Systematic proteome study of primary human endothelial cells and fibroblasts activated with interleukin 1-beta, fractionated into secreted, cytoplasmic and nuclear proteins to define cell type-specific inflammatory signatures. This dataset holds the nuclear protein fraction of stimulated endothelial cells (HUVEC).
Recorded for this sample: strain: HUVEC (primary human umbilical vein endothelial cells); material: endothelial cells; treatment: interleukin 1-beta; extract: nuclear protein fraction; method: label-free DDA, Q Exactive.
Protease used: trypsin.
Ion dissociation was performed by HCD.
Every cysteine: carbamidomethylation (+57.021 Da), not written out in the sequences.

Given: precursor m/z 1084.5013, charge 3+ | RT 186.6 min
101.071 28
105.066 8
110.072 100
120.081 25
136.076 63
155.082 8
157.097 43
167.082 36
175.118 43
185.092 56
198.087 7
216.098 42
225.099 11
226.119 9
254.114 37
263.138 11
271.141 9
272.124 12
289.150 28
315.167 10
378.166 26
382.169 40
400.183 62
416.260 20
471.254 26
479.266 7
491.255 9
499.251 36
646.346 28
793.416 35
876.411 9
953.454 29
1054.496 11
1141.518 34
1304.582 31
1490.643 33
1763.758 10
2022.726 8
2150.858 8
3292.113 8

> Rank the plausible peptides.
PSSQVYVDLIHSYSNAGEYSTCFTELQR
Match probability: 98%

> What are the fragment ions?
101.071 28 imm(Q)
105.066 8 ?
110.072 100 imm(H)
120.081 25 imm(F)
136.076 63 imm(Y)
155.082 8 ?
157.097 43 a2
167.082 36 b2-18
175.118 43 y1
185.092 56 b2
198.087 7 internal SQ-18
216.098 42 internal SQ
225.099 11 internal HS
226.119 9 ?
254.114 37 b3-18
263.138 11 internal VY
271.141 9 ?
272.124 12 b3
289.150 28 ?
315.167 10 y5-17^2+
378.166 26 internal YVD
382.169 40 b4-18
400.183 62 b4
416.260 20 y3
471.254 26 a5
479.266 7 ?
491.255 9 ?
499.251 36 b5
646.346 28 y5
793.416 35 y6
876.411 9 b8
953.454 29 y7
1054.496 11 y8
1141.518 34 y9
1304.582 31 y10
1490.643 33 y12
1763.758 10 ?
2022.726 8 ?
2150.858 8 ?
3292.113 8 ?

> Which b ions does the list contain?
b2, b3, b4, b5 and b8.

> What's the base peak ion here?
The signal at m/z 110.072 corresponds to imm(H), namely the immonium ion of histidine.

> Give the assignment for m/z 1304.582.
m/z 1304.582 is y10: the last 10 residues (YSTCFTELQR), charge 1+.